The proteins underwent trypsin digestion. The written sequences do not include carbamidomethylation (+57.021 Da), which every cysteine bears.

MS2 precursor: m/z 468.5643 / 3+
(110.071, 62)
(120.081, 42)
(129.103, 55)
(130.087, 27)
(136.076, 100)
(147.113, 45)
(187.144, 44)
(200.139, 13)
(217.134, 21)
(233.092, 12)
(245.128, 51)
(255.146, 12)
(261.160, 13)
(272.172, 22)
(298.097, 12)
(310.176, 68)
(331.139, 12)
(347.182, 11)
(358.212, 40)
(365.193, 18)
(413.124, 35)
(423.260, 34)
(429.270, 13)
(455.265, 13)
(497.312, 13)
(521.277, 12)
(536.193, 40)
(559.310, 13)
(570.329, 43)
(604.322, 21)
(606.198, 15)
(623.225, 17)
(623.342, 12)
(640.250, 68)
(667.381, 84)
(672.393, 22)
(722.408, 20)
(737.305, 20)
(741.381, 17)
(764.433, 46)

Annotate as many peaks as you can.
- y1, 147.11
- y2, 310.18
- y3, 423.26
- y4, 570.33
- y5, 667.38
- y6, 764.43
- b3, 365.19
- b5, 640.25
- b6, 737.31
- y1-H2O, 129.10
- y1-NH3, 130.09
- b3-H2O, 347.18
- b5-NH3, 623.23
- a2, 200.14
- internal PF-CO, 217.13
- internal PF, 245.13
- internal FL, 261.16
- internal HC, 298.10
- internal PFL, 358.21
- internal HCD, 413.12
- internal PPFL, 455.27
- internal PFLY, 521.28
- H immonium, 110.07
- F immonium, 120.08
- Y immonium, 136.08

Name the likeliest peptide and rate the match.
NLHCDPPFLYK (firm)

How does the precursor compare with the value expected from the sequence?
Error +0.5 ppm vs. calculated m/z 468.5641.